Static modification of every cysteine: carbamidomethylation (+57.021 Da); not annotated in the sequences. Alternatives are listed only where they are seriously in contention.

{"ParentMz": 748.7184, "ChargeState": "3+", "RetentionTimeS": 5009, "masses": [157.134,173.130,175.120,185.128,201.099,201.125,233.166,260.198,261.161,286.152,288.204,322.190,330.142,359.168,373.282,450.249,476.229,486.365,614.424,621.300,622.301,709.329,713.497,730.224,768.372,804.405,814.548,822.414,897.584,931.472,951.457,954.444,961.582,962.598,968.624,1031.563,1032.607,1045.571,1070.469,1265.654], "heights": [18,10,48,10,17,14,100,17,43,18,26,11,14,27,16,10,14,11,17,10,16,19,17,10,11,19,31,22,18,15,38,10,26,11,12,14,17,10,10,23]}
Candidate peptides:
#1 ALHQGDSLECTAM[Oxidation]TVQILLK	secure, 99%
Chemical formula: C95H162N26O32S2
Calculated mass: 2243.1290 Da
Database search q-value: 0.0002
From protein: Coatomer subunit epsilon (COPE, O14579)
Organism: Homo sapiens
Measured neutral mass: 2243.133 Da
Ions assigned: 157.134: a2, 173.130: internal-SL-28, 185.128: b2, 201.125: internal-SL, 260.198: y2, 322.190: b3, 373.282: y3, 450.249: b4, 476.229: b9^2, 486.365: y4, 614.424: y5, 622.301: b6, 709.329: b7, 713.497: y6, 804.405: b8-18, 814.548: y7, 822.414: b8, 897.584: y8-64, 951.457: b9, 961.582: y8, 968.624: y9-64, 1032.607: y9

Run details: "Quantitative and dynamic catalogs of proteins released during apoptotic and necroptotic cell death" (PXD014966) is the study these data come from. Taxon: Homo sapiens. Experimental condition: time: 1 h; method: label-free. The protein sample was treated with trypsin for digestion. Precursors were fragmented using HCD.